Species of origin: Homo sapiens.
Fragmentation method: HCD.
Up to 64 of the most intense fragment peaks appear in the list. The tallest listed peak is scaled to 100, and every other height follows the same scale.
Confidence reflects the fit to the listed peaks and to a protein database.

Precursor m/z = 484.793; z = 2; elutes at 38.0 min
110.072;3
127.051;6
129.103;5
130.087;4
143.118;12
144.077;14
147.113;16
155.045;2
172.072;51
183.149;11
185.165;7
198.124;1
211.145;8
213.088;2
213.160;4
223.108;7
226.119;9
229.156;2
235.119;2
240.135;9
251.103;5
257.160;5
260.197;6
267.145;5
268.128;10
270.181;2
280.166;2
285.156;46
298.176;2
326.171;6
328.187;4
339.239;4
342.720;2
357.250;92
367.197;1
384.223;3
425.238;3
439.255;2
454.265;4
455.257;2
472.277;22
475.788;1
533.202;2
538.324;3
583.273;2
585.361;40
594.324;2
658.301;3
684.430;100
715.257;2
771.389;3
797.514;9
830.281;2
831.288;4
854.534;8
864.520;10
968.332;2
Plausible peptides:
* NGIVLDPLK, probability 0.99
PTMs: none
Molecular formula: C44H77N11O13
Source protein: Ceramide transfer protein (CERT1, Q9Y5P4)
Protein positions: 437-445
Precursor neutral mass: 967.571 Da
Marked peaks: y1-H2O = 129.103 | y1-NH3 = 130.087 | a2 = 144.077 | y1 = 147.113 | b2-NH3 = 155.045 | b2 = 172.072 | PL-CO internal = 183.149 | IV-CO internal = 185.165 | PL internal = 211.145 | DP internal = 213.088 | IV internal = 213.160 | a3 = 257.160 | y2 = 260.197 | b3-H2O = 267.145 | b3-NH3 = 268.128 | GIV internal = 270.181 | b3 = 285.156 | LDP internal = 326.171 | VLD internal = 328.187 | y3-H2O = 339.239 | y6++ = 342.720 | y3 = 357.250 | b4-NH3 = 367.197 | b4 = 384.223 | VLDP internal = 425.238 | LDPL internal = 439.255 | y4-H2O = 454.265 | y4 = 472.277 | p-H2O++ = 475.788 | y5 = 585.361 | b6-H2O = 594.324 | y6 = 684.430 | y7 = 797.514 | y8 = 854.534